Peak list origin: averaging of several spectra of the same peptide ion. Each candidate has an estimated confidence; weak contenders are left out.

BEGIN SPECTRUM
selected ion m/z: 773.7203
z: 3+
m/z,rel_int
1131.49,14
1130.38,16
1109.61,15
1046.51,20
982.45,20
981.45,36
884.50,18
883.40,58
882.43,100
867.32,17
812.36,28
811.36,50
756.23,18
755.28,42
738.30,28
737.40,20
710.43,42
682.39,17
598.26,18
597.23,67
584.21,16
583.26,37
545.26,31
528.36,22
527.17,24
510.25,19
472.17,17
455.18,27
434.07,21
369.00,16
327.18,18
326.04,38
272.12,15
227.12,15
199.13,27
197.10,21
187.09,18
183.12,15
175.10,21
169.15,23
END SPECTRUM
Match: QSQSNPLPVEEQ(+0.98)VATIYTGTR (80%); QSQSN(+0.98)PLPVEEQVATIYTGTR (5%)
Too few site-determining ions to place the modification firmly.
Identified fragments under the best match:
175.10 → y1
326.04 → b3-H2O
434.07 → y4
527.17 → b5-H2O
545.26 → b5
597.23 → y5
598.26 → y5 iso1
710.43 → y6 or b13-H2O^2
738.30 → b7-NH3
755.28 → b7
756.23 → b7 iso1
811.36 → y7
812.36 → y7 iso1
882.43 → y8
883.40 → y8 iso1
981.45 → y9
982.45 → y9 iso1

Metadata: The sample comes from Zea mays. Spectra were acquired by HCD fragmentation. Low-resolution MS/MS; allow 0.5 m/z on fragment masses.